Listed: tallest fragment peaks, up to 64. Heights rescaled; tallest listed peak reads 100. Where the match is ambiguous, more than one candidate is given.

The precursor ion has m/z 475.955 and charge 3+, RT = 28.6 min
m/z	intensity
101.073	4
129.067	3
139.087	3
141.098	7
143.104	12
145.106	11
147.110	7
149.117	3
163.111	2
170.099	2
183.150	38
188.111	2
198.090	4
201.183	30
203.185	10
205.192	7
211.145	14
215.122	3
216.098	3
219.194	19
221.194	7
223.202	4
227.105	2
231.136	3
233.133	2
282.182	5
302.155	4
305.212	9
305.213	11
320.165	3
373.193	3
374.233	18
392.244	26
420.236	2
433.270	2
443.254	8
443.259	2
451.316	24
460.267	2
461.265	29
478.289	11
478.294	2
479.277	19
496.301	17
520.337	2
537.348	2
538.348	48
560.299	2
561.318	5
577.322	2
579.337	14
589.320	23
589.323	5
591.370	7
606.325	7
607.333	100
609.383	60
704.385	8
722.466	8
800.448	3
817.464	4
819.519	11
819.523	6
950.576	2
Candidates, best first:
1) [+304.2054]-SSQPLASK[+304.2054] - 99%
Elemental formula: C48[13C]14H108N16[15N]2O19 | Monoisotopic mass: 1424.8449 Da | Backbone bonds with an ion: 7 of 7 | Protein match: High mobility group protein HMG-I/HMG-Y (HMGA1, P17096) | Species: Homo sapiens
Ions assigned: 183.150 int PL-CO, 211.145 int PL, 216.098 int SQ, 282.182 int PLA, 305.212 cleaved tag, 392.244 b1, 451.316 y1, 461.265 b2-H2O, 479.277 b2, 520.337 y2-H2O, 538.348 y2, 579.337 a3, 589.323 b3-H2O, 591.370 y3-H2O, 607.333 b3, 609.383 y3, 704.385 b4, 722.466 y4, 800.448 b5-NH3, 817.464 b5, 819.523 y5

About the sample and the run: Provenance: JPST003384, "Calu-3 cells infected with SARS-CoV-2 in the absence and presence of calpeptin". Sample species: Homo sapiens. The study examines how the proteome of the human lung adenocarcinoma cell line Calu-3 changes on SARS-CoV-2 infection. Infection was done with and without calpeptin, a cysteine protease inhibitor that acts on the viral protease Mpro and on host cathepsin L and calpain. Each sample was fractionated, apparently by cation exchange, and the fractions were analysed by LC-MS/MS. Recorded for this sample: strain: Calu-3; material: cells. Proteins were digested with trypsin. Instrument of acquisition: TripleTOF 5600.